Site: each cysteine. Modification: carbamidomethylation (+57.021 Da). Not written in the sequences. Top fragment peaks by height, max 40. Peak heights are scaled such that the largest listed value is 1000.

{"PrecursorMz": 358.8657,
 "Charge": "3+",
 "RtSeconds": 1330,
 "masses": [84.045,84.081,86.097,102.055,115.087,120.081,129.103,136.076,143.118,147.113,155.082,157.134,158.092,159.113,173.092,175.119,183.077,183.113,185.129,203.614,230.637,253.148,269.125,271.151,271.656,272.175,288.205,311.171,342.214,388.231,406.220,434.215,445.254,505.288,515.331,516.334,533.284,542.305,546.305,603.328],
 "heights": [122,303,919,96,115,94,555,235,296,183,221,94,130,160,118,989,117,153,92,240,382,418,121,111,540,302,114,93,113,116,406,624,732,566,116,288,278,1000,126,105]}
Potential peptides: {"GRGYVPGNVR": "99%"}
Mods: none | Formula: C46H75N17O13 | Precursor mass error: +2.1 ppm | Bond coverage: 6 of 9 | Observed mass: 1073.575 Da
Annotated peaks: {"542.305": "y5", "175.119": "y1", "445.254": "y4", "434.215": "b4", "505.288": "a5", "271.656": "y5++", "406.220": "a4", "533.284": "b5", "136.076": "imm. Y", "155.082": "internal PG", "158.092": "y1-NH3", "269.125": "internal PGN", "388.231": "y3", "271.151": "b3"}

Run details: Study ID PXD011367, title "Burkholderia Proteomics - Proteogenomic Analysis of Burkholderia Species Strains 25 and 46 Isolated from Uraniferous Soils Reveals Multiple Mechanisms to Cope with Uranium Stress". The sample is from Burkholderia sp. H5.7(2011). Sample details: strain: SRS-46; genome: SAMN08567954; material: cells; treatment: uranyl nitrate; dose: 1000 µM uranium; time: 1 day; medium: 4 M medium with 0.04% yeast extract. Digestion was done with trypsin. What were the spectra measured on? Q Exactive.